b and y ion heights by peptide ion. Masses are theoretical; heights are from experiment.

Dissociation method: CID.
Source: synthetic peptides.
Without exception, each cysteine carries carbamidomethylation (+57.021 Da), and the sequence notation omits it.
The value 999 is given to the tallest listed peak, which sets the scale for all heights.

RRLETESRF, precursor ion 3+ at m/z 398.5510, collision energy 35
[157.108 172] <b2^2>
[166.086 709] <y1>
[205.113 9] <y3^2>
[213.650 128] <b3^2>
[269.635 172] <y4^2>
[278.172 595] <b4^2>
[313.210 225] <b2>
[320.158 303] <y5^2>
[322.187 194] <y2>
[328.696 332] <b5^2>
[384.680 187] <y6^2>
[409.219 999] <y3>
[426.294 23] <b3>
[436.733 251] <b7^2>
[441.222 7] <y7^2>
[519.272 55] <y8^2>
[538.262 509] <y4>
[555.336 18] <b4>
[639.310 440] <y5>
[656.384 14] <b5>
[768.352 36] <y6>
[785.426 6] <b6>
[872.458 10] <b7>
[881.436 28] <y7>

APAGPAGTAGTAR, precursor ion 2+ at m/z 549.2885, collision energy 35
[169.097 75] <b2>
[175.119 11] <y1>
[240.134 74] <b3>
[246.156 13] <y2>
[297.156 182] <b4>
[317.169 1] <y7^2>
[347.204 16] <y3>
[394.208 34] <b5>
[401.214 237] <y9^2>
[404.225 97] <y4>
[429.725 139] <y10^2>
[465.244 179] <y11^2>
[465.246 179] <b6>
[475.262 109] <y5>
[513.770 999] <y12^2>
[522.267 41] <b7>
[576.310 110] <y6>
[623.315 15] <b8>
[633.331 334] <y7>
[694.352 20] <b9>
[704.369 74] <y8>
[751.373 5] <b10>
[801.421 631] <y9>
[852.421 6] <b11>
[858.443 447] <y10>
[923.458 12] <b12>
[929.480 384] <y11>
[1026.533 7] <y12>

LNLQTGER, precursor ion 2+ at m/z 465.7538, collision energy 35
[175.119 100] <y1>
[228.134 591] <b2>
[295.648 4] <y5^2>
[304.162 32] <y2>
[341.218 256] <b3>
[352.190 86] <y6^2>
[361.183 256] <y3>
[409.212 60] <y7^2>
[462.231 41] <y4>
[469.277 13] <b4>
[570.325 61] <b5>
[590.289 566] <y5>
[627.346 9] <b6>
[703.373 999] <y6>
[756.389 20] <b7>
[817.416 100] <y7>

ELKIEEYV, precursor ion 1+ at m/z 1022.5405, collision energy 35
[371.229 103] <b3>
[410.192 9] <y3>
[484.313 302] <b4>
[539.235 7] <y4>
[613.356 286] <b5>
[652.319 45] <y5>
[742.398 608] <b6>
[780.414 305] <y6>
[893.498 174] <y7>
[905.461 999] <b7>

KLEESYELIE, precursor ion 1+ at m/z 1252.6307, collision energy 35
[371.229 2] <b3>
[374.229 1] <y3>
[500.271 14] <b4>
[503.271 1] <y4>
[587.304 15] <b5>
[666.334 1] <y5>
[750.367 50] <b6>
[753.367 1] <y6>
[879.409 142] <b7>
[882.409 3] <y7>
[992.494 428] <b8>
[1011.452 4] <y8>
[1105.578 999] <b9>
[1124.536 5] <y9>

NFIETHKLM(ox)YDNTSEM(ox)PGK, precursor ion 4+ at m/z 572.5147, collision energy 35
[204.134 43] <y2>
[262.119 202] <b2>
[289.136 47] <y5^2>
[301.187 569] <y3>
[328.515 15] <b8^3>
[332.652 145] <y6^2>
[375.203 96] <b3>
[377.527 11] <b9^3>
[383.176 111] <y7^2>
[440.197 220] <y8^2>
[448.222 373] <y4>
[470.224 68] <b11^3>
[504.245 57] <b4>
[508.238 80] <b12^3>
[515.902 75] <y13^3>
[577.265 189] <y5>
[579.243 77] <y10^2>
[595.271 32] <y15^3>
[605.293 27] <b5>
[638.285 15] <y16^3>
[647.318 64] <b10^2>
[652.760 28] <y11^2>
[662.957 108] <b16^3>
[664.297 999] <y6>
[675.980 255] <y17^3>
[695.308 25] <b17^3>
[704.832 79] <b11^2>
[709.302 28] <y12^2>
[714.315 75] <b18^3>
[742.352 41] <b6>
[761.853 639] <b12^2>
[765.345 50] <y7>
[773.350 44] <y13^2>
[812.377 620] <b13^2>
[841.879 6] <y14^2>
[855.893 126] <b14^2>
[870.447 13] <b7>
[879.388 12] <y8>
[892.403 7] <y15^2>
[920.415 39] <b15^2>
[983.531 4] <b8>
[994.415 8] <y9>
[1042.459 2] <b17^2>
[1087.001 3] <y18^2>
[1157.478 2] <y10>

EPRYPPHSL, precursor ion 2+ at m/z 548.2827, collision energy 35
[219.134 26] <y2>
[227.103 8] <b2>
[227.126 8] <y4^2>
[322.164 11] <b5^2>
[356.193 23] <y3>
[357.184 2] <y6^2>
[370.690 13] <b6^2>
[383.204 27] <b3>
[435.235 51] <y7^2>
[439.219 256] <b7^2>
[453.246 31] <y4>
[482.735 262] <b8^2>
[483.761 999] <y8^2>
[643.320 14] <b5>
[713.362 22] <y6>
[740.373 10] <b6>
[869.463 23] <y7>
[877.432 26] <b7>
[964.464 10] <b8>
[966.516 3] <y8>

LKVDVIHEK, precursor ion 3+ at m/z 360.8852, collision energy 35
[147.113 19] <y1>
[171.131 1] <b3^2>
[207.111 55] <y3^2>
[228.644 21] <b4^2>
[242.186 89] <b2>
[263.653 72] <y4^2>
[276.155 41] <y2>
[278.179 12] <b5^2>
[313.187 290] <y5^2>
[334.721 14] <b6^2>
[341.255 22] <b3>
[370.701 58] <y6^2>
[403.250 37] <b7^2>
[413.214 269] <y3>
[420.235 999] <y7^2>
[456.282 133] <b4>
[467.771 82] <b8^2>
[484.282 236] <y8^2>
[526.298 113] <y4>
[555.350 137] <b5>
[625.367 102] <y5>
[668.434 19] <b6>
[740.394 62] <y6>
[805.493 3] <b7>
[839.462 12] <y7>

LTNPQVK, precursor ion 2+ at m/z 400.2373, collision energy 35
[147.113 35] <y1>
[215.139 345] <b2>
[236.150 3] <y4^2>
[246.181 15] <y2>
[293.171 40] <y5^2>
[329.182 61] <b3>
[343.695 36] <y6^2>
[374.240 16] <y3>
[426.235 5] <b4>
[471.293 349] <y4>
[554.293 11] <b5>
[585.336 999] <y5>
[653.362 51] <b6>
[686.383 124] <y6>

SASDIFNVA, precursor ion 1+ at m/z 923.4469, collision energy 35
[303.166 1] <y3>
[361.135 18] <b4>
[450.235 27] <y4>
[474.219 41] <b5>
[563.319 5] <y5>
[621.288 49] <b6>
[678.346 2] <y6>
[735.331 61] <b7>
[765.378 10] <y7>
[834.399 999] <b8>

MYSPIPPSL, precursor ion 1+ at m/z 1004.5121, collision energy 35
[316.187 43] <y3>
[382.143 2] <b3>
[413.239 999] <y4>
[479.196 3] <b4>
[526.324 9] <y5>
[592.280 31] <b5>
[623.376 248] <y6>
[689.333 27] <b6>
[710.408 170] <y7>
[786.385 9] <b7>
[873.417 133] <b8>
[873.472 133] <y8>

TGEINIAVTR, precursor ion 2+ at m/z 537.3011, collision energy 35
[159.076 64] <b2>
[175.119 48] <y1>
[276.167 347] <y2>
[288.119 370] <b3>
[337.203 10] <y6^2>
[375.235 369] <y3>
[393.745 14] <y7^2>
[401.203 316] <b4>
[446.272 999] <y4>
[458.267 124] <y8^2>
[515.246 285] <b5>
[559.356 280] <y5>
[628.330 378] <b6>
[673.399 970] <y6>
[699.367 146] <b7>
[786.483 604] <y7>
[798.436 213] <b8>
[899.483 64] <b9>
[915.526 102] <y8>
[972.547 27] <y9>

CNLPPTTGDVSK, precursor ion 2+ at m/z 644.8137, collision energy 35
[234.145 14] <y2>
[275.081 180] <b2>
[303.658 4] <y6^2>
[333.213 11] <y3>
[354.182 8] <y7^2>
[388.165 429] <b3>
[448.240 13] <y4>
[451.235 63] <y9^2>
[485.218 23] <b4>
[505.262 51] <y5>
[507.777 30] <y10^2>
[582.270 23] <b5>
[606.309 109] <y6>
[683.318 26] <b6>
[707.357 7] <y7>
[784.366 39] <b7>
[804.410 64] <y8>
[841.387 7] <b8>
[901.463 999] <y9>
[956.414 17] <b9>
[1014.547 94] <y10>
[1055.483 20] <b10>
[1128.589 3] <y11>
[1142.515 19] <b11>

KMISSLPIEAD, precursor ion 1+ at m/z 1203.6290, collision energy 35
[373.227 23] <b3>
[447.209 2] <y4>
[460.259 27] <b4>
[544.261 222] <y5>
[547.291 56] <b5>
[657.345 81] <y6>
[660.375 999] <b6>
[744.377 18] <y7>
[757.428 36] <b7>
[831.409 42] <y8>
[870.512 319] <b8>
[944.494 44] <y9>
[999.554 640] <b9>
[1070.591 820] <b10>
[1075.534 30] <y10>